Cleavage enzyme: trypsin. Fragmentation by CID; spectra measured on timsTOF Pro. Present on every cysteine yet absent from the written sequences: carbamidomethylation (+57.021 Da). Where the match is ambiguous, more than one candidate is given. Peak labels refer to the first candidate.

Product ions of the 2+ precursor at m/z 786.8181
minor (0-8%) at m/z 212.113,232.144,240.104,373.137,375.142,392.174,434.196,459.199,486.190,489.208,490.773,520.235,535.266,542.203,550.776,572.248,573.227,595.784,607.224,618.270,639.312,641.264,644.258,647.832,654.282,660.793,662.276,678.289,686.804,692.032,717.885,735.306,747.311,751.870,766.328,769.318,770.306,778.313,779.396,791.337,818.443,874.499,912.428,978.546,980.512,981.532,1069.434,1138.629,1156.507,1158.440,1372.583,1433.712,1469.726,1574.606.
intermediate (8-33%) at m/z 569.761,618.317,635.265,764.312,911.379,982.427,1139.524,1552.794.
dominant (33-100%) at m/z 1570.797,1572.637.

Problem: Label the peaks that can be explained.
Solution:
232.144  y2 +GR
392.174  y3 +C
520.235  y4 +Q
635.265  y5 +D
764.312  y6 +E
911.379  y7 +F
982.427  y8 +A
1069.434  y9 +S
1372.583  y12 +SES
662.276  b7
375.142  y3-NH3
486.190  b5-H2O
573.227  b6-H2O
644.258  b7-H2O
791.337  b8-H2O
778.313  precursor-NH3 2+
1572.637  precursor

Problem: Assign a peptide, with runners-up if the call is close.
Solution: AESESSAFEDQCGR, probability 0.99

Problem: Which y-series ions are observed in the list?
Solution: y2, y3, y4, y5, y6, y7, y8, y9 and y12.

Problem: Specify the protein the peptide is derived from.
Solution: Beta carbonic anhydrase 2, chloroplastic (BCA2, P42737), residues 261 to 274 (other genes whose proteins hold it: 5).

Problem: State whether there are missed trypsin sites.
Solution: It has none.

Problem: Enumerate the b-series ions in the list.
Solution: b7.